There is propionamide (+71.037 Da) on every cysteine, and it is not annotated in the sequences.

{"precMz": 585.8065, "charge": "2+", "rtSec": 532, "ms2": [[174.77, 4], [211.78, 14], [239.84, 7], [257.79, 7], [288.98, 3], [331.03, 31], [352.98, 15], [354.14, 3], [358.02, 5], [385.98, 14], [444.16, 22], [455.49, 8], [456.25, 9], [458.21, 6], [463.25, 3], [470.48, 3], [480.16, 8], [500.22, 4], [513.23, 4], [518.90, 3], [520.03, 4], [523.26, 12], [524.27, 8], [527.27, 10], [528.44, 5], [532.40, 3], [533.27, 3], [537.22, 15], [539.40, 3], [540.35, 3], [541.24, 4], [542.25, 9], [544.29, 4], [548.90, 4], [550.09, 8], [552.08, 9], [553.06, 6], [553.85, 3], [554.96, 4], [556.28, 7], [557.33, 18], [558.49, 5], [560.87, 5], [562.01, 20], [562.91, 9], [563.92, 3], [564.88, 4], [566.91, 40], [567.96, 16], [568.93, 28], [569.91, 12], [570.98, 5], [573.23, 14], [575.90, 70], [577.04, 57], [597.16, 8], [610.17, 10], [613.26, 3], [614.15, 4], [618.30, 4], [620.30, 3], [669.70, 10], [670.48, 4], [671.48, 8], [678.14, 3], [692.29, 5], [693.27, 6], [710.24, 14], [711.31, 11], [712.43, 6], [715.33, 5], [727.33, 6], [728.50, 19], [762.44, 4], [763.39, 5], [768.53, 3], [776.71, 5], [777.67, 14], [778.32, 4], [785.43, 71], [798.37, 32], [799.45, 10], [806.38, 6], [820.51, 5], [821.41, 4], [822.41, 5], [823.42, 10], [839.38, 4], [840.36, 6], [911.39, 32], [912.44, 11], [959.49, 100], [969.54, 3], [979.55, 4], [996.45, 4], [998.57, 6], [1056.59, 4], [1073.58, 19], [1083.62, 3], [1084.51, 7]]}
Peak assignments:
ion	m/z
y3	331.03
y4	444.16
y5	557.33
y6	671.48
y7	728.50
y8	785.43
y9	959.49
y9++	480.16
y10	1073.58
y10++	537.22
b3	385.98
b5	500.22
b6	614.15
b7	727.33
b8	840.36
b10	996.45
b6-NH3	597.16
b7-NH3	710.24
b8-H2O	822.41
b8-NH3	823.42
a3	358.02
y5 M+1	558.49
Possible peptides:
1. PNCGGNLLGVR [high]
Molecular formula: C48H83N17O15S | Monoisotopic mass: 1169.5975 Da | Mass error: +0.8 ppm | Explained intensity: 36% | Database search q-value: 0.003 | Source protein: Aggrecan core protein (ACAN, P16112) | Residues: 316-326 | Taxon: Homo sapiens | Observed mass: 1169.598 Da | Stretches of unproven order: G9-V10

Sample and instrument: Sampled organism(s): Homo sapiens. The study compares the core extracellular matrix proteome of human fetal and healthy adult intervertebral disc nucleus pulposus to find proteins with regenerative potential, with degenerated discs as an additional comparison group. Proteins were extracted from disc tissue, pre-fractionated by SDS-PAGE and analysed label-free by LC-MS/MS. Recorded for this sample: material: nucleus pulposus tissue; extract: total protein (RIPA and 2% SDS), SDS-PAGE pre-fractionated. Protease used: trypsin. Spectra were recorded on LTQ Orbitrap Velos using CID fragmentation. The fragment scans are low resolution (about ±0.5 m/z).